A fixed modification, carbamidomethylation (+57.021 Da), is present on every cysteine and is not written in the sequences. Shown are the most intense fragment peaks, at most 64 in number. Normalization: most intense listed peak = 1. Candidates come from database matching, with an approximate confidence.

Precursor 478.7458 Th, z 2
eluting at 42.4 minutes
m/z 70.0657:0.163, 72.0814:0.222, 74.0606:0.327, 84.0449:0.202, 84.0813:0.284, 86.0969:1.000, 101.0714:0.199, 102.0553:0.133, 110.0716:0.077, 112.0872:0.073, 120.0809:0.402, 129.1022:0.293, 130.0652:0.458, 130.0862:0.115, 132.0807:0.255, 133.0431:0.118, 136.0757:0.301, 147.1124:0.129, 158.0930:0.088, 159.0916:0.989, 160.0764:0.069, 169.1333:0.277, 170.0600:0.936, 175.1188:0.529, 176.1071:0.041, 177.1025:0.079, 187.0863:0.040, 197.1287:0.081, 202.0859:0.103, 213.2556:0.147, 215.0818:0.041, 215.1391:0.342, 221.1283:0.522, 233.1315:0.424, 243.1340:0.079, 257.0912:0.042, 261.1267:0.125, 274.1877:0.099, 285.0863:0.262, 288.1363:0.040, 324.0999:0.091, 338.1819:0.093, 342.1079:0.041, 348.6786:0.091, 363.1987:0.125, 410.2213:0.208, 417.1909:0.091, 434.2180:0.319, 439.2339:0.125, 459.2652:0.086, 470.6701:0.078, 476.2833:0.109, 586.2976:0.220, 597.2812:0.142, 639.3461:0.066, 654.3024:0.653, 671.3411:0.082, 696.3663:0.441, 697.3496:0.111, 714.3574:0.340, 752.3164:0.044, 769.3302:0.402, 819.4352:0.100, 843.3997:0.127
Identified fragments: 86.10: L/I immonium, 175.12: y1, 120.08: F immonium, 215.14: a2, 714.36: y5, 74.06: T immonium, 136.08: Y immonium, 586.30: y4, 84.04: E-18 immonium, 101.07: Q immonium, 102.06: E immonium, 843.40: y6, 439.23: y3, 338.18: y2, 348.68: y5-18^2, 158.09: y1-17, 243.13: b2, 112.09: R-17 immonium
Leading candidate: LEQFTYR
Probability: 99%
Formula: C44H65N11O13 | Calculated mass: 955.4763 Da | Error: +0.7 ppm | Share of listed intensity explained: 33% | Cleavages seen: 6 of 6 | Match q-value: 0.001 | Residues the ladder does not order: none

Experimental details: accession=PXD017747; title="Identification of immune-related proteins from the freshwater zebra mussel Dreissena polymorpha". The sample was prepared from Dreissena polymorpha. Protease: trypsin. Acquired on Q Exactive HF.